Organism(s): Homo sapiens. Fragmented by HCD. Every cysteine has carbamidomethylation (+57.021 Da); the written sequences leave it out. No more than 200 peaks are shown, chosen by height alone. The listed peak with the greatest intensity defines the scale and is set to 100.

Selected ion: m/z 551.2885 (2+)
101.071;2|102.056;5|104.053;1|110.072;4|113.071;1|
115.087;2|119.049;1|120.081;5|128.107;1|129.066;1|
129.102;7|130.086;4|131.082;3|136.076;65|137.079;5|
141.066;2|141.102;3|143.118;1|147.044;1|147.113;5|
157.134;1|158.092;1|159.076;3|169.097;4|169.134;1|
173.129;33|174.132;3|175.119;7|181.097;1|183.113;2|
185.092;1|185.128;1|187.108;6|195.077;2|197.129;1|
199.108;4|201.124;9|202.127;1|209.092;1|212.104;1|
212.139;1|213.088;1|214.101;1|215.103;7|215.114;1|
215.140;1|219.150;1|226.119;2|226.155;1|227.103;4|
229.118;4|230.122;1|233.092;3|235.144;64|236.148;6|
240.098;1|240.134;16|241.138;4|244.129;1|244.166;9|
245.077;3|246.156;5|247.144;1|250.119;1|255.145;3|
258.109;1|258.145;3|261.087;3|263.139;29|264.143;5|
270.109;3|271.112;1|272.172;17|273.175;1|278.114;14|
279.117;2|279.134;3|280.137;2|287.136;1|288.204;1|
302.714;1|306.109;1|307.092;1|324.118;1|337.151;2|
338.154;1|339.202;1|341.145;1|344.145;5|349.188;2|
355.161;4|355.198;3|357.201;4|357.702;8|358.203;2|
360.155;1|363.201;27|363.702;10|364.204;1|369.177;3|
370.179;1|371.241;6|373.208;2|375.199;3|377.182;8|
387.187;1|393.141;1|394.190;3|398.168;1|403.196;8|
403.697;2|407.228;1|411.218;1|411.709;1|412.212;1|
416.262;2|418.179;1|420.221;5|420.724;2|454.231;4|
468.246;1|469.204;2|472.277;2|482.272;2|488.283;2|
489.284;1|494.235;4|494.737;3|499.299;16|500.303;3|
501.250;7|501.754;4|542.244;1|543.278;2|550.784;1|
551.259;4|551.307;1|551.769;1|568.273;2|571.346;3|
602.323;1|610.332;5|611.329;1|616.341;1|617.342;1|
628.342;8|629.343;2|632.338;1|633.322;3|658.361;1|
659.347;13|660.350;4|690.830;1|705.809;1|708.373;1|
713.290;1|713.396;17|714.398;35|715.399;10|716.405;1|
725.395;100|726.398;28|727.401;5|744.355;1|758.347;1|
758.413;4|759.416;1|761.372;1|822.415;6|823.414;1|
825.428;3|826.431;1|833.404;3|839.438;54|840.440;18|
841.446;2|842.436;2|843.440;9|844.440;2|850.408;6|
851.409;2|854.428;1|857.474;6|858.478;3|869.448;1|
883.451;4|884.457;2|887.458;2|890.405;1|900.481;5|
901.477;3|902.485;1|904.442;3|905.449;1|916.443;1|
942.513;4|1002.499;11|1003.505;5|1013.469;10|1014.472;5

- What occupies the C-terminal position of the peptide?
  Arginine, symbol R.

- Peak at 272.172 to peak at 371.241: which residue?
  They sit 99.069 apart, and that matches valine (V) (residue mass 99.068).

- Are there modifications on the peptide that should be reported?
  No, there is none to report.

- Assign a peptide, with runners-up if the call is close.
  VYNPEQVPR [very strong]

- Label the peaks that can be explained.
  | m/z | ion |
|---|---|
| 725.395 | y6 |
| 136.076 | immonium Y |
| 235.144 | a2 |
| 839.438 | y7 |
| 263.139 | b2 |
| 726.398 | y6 isotope |
| 363.201 | y6 2+ |
| 840.440 | y7 isotope |
| 272.172 | y2 |
| 499.299 | y4 |
| 278.114 | internal YN |
| 1002.499 | y8 |
| 363.702 | y6 2+ isotope |
| 628.342 | y5 |
| 377.182 | b3 |
| 175.119 | y1 |
| 236.148 | a2 isotope |
| 822.415 | y7-NH3 |
| 371.241 | y3 |
| 420.221 | y7 2+ |
| 102.056 | immonium E |
| 264.143 | b2 isotope |
| 610.332 | y5-H2O |
| 1003.505 | y8 isotope |
| 137.079 | immonium Y isotope |
| 727.401 | y6 2nd isotope |
| 355.161 | internal PEQ |
| 227.103 | internal PE |
| 454.231 | internal PEQV |
| 199.108 | internal PE-CO |
| 255.145 | y2-NH3 |
| 500.303 | y4 isotope |
| 482.272 | y4-NH3 |
| 469.204 | internal NPEQ |
| 420.724 | y7 2+ isotope |
| 101.071 | immonium Q |
| 629.343 | y5 isotope |
| 841.446 | y7 2nd isotope |
| 337.151 | internal PEQ-H2O |
| 349.188 | a3 |
| 279.117 | internal YN isotope |
| 197.129 | internal VP |
| 169.134 | internal VP-CO |
| 411.709 | y7-NH3 2+ |
| 212.104 | internal NP |
| 823.414 | y7-NH3 isotope |
| 209.092 | internal PE-H2O |
| 158.092 | y1-NH3 |
| 708.373 | y6-NH3 |
| 250.119 | internal YN-CO |
| 411.218 | y7-H2O 2+ |
| 240.098 | internal EQ-H2O |
| 258.109 | internal EQ |
| 360.155 | b3-NH3 |
| 273.175 | y2 isotope |
| 364.204 | y6 2+ 2nd isotope |
| 341.145 | internal NPE |
| 338.154 | internal PEQ-H2O isotope |
| 412.212 | y7-NH3 2+ isotope |

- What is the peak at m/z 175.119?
  The annotation at m/z 175.119 is y1, which stands for the last residue (R), charge 1+.

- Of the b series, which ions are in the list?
  b2 and b3.

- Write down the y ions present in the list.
  y1, y2, y3, y4, y5, y6, y7 and y8.